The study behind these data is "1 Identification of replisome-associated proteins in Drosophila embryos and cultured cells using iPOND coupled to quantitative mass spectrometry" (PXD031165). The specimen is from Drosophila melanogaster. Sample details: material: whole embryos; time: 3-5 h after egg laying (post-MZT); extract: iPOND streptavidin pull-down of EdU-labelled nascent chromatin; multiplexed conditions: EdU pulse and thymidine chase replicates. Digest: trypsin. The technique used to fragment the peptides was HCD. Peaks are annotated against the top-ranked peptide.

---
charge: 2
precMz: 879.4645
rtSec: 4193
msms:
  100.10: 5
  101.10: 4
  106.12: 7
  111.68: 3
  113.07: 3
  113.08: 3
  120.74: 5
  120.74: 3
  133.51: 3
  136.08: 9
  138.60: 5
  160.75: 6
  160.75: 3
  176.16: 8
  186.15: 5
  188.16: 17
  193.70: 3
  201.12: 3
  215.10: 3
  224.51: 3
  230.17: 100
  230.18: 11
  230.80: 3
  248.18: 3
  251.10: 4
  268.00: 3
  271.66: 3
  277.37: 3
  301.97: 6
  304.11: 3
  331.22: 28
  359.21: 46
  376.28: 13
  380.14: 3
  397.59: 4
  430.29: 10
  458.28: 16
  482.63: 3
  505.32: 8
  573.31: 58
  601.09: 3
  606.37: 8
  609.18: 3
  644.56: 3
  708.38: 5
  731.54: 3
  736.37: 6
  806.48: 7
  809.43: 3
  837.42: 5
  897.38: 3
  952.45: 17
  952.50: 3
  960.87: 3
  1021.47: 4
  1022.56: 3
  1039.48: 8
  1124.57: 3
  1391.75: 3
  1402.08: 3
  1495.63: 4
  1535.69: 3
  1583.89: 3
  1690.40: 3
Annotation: {"376.28": "y1 +K[+229.1629]", "505.32": "y2 +E", "606.37": "y3 +T", "806.48": "y5 +SL", "1022.56": "y7 +TD", "359.21": "b1 +[+229.1629]-E", "458.28": "b2 +V", "573.31": "b3 +D", "736.37": "b4 +Y", "837.42": "b5 +T", "952.45": "b6 +D", "1039.48": "b7 +S", "1021.47": "b7-H2O", "331.22": "a1", "430.29": "a2", "708.38": "a4", "809.43": "a5", "201.12": "int(SL)", "215.10": "int(VD)", "304.11": "int(TDS)", "380.14": "int(DYT)", "136.08": "imm. Y", "230.17": "cleaved tag"}
Proposed peptide: [+229.1629]-EVDYTDSLTEK[+229.1629] (high, 99%)
Modifications: a TMT 6/10/11-plex tag on the N-terminus and a TMT 6/10/11-plex tag on K11 | Theoretical neutral mass: 1756.9137 Da | Matched intensity: 69% | Backbone bonds with an ion: 10 of 10 | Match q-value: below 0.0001 | Precursor neutral mass: 1756.914 Da